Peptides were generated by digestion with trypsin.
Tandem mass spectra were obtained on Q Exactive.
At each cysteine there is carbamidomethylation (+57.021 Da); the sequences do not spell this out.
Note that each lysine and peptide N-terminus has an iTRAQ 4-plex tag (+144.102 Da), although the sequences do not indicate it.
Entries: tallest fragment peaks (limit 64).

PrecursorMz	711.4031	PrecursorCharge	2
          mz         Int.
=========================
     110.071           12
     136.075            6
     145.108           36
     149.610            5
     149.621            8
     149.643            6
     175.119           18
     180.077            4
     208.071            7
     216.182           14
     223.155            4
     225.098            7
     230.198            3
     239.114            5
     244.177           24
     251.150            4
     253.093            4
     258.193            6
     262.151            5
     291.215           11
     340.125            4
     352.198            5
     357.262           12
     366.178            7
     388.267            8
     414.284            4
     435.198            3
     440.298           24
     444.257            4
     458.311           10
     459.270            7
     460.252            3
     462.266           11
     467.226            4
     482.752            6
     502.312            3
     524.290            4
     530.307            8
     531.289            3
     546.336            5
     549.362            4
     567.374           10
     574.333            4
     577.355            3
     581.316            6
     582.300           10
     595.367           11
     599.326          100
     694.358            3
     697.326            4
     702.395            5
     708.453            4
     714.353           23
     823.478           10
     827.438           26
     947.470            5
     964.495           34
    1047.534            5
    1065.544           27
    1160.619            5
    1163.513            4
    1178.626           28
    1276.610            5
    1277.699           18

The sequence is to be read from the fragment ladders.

Precursor at m/z 711.4031 and 2+, hence neutral mass 1420.792 Da.

y-ion ladder, read starting at the C-terminus, from H2O plus a proton (19.018):
y1 175.119: +156.101 = R
y2 262.151: +87.032 = S
y4 462.266: +200.115 = tentatively L/I + S, or T + V, order unknown
y5 599.326: +137.060 = H
y6 714.353: +115.027 = D
y7 827.438: +113.085 = L/I
y8 964.495: +137.057 = H
y9 1065.544: +101.049 = T
y10 1178.626: +113.082 = L/I
Subtract the last y ion from the whole peptide (MH+): 243.17 = V with the terminal +144.10

b series, N-terminal end first, starting from the mass of a proton (1.007):
b1 244.177: +243.170 = V with the terminal +144.10
b2 357.262: +113.085 = L/I
b3 458.311: +101.049 = T
b4 595.367: +137.056 = H
b5 708.453: +113.086 = L/I
b6 823.478: +115.025 = D

Partial sequence: VLTHLDH<gap 200.115>SR. I and L are not distinguished.

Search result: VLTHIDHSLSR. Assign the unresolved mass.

SL accounts for the 200.115 gap (calc. 200.116).
Total: 1420.791 Da calculated, 1420.792 Da from the precursor.

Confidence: very high
Ions assigned:
175.119 y1
262.151 y2
462.266 y4
599.326 y5
714.353 y6
827.438 y7
964.495 y8
482.752 y8 2+
1065.544 y9
1178.626 y10
244.177 b1
357.262 b2
458.311 b3
595.367 b4
708.453 b5
823.478 b6
524.290 b8 2+
444.257 y4-H2O
581.316 y5-H2O
582.300 y5-NH3
697.326 y6-NH3
947.470 y8-NH3
1047.534 y9-H2O
1160.619 y10-H2O
440.298 b3-H2O
577.355 b4-H2O
216.182 a1
567.374 a4
702.395 precursor-H2O 2+
223.155 int HI-CO
225.098 int HS
239.114 int TH
251.150 int HI
253.093 int DH
340.125 int DHS
352.198 int LTH
366.178 int HID
467.226 int THID
110.071 immonium H
145.108 intact tag